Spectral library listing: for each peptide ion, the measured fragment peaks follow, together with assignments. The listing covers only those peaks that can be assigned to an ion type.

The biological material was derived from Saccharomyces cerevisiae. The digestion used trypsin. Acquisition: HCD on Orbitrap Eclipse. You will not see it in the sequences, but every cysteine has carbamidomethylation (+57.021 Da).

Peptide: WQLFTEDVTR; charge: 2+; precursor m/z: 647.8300
	120.081  24 immonium F
	159.092  58 immonium W
	175.120  34 y1
	242.151  7 int QL
	259.141  6 y2-NH3
	276.168  6 y2
	298.120  30 b2-NH3
	315.147  39 b2
	375.236  14 y3
	428.230  6 b3
	473.238  7 y4-NH3
	490.264  10 y4
	545.782  8 y9-H2O^2+
	619.305  10 y5
	720.354  30 y6
	867.422  59 y7
	980.507  100 y8
	1091.540  35 y9-NH3
	1108.564  13 y9
Posterior probability: 0.99

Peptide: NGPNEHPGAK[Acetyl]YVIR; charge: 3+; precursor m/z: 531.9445
	175.119  21 y1
	387.273  12 y3
	473.280  49 y8^2+
	474.923  15 y12^3+
	478.206  13 int PNEH
	541.810  11 y9^2+
	550.336  27 y4
	663.353  22 y11^2+
	711.879  19 y12^2+
	720.442  8 y5
	740.390  10 y13^2+
	848.500  20 y7
	945.553  100 y8
Posterior probability: 0.99

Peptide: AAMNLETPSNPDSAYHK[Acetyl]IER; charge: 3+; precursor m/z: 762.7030
	175.120  19 y1
	228.135  12 int NL
	246.091  25 int MN
	281.126  12 int PSN-H2O
	284.198  10 int K[Acetyl]I
	286.141  13 int TPS
	299.136  16 int PSN
	357.178  22 int NLE
	388.166  13 b4
	501.250  10 b5
	587.353  13 y4
	629.316  40 y10^2+
	686.338  16 y11^2+
	724.411  22 y5
	729.854  12 y12^2+
	778.380  100 y13^2+
	828.904  44 y14^2+
	884.421  13 y15-H2O^2+
	887.474  19 y6
	893.425  16 y15^2+
	958.511  11 y7
	1045.544  24 y8
	1257.625  84 y10
	1555.755  17 y13
Posterior probability: 0.99